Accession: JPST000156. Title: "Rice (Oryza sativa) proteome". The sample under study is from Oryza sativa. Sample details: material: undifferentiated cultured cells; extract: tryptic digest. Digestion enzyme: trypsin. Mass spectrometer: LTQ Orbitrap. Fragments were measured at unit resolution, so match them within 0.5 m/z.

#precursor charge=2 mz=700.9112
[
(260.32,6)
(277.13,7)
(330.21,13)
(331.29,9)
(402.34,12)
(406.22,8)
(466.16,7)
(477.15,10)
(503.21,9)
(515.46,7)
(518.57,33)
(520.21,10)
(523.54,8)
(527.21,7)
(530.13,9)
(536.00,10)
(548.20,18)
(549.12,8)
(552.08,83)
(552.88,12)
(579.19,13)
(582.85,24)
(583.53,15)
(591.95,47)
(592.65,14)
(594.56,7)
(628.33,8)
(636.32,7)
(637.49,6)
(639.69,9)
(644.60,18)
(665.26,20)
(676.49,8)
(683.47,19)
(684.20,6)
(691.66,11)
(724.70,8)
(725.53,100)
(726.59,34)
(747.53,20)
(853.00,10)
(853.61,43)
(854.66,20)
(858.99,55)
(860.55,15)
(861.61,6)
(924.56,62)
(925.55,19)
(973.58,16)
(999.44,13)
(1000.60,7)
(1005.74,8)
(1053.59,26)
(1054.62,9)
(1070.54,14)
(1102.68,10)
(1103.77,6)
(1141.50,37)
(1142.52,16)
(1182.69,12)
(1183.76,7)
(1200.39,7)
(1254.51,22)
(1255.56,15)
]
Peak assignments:
y(2)	260.32
b(3)-H2O	330.21
y(4)	402.34
b(4)	477.15
y(5)	515.46
a(5)	520.21
b(5)-H2O	530.13
b(5)	548.20
b(5)+i	549.12
y(11)²⁺	591.95
y(6)	628.33
y(12)²⁺	665.26
b(6)	676.49
p-H2O²⁺	691.66
y(7)	725.53
y(7)+i	726.59
y(8)	853.61
y(8)+i	854.66
y(9)	924.56
y(9)+i	925.55
b(9)	999.44
b(9)+i	1000.60
y(10)	1053.59
y(10)+i	1054.62
b(10)	1070.54
b(11)	1141.50
b(11)+i	1142.52
y(11)	1182.69
y(11)+i	1183.76
b(12)	1254.51
b(12)+i	1255.56
First choice: AFEEAKPIIAALK
Assignment confidence: 0.99
Modified residues: none | Molecular formula: C66H109N15O18 | Theoretical neutral mass: 1399.8075 Da | Error: +0.2 ppm | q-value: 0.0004 | Neutral mass: 1399.808 Da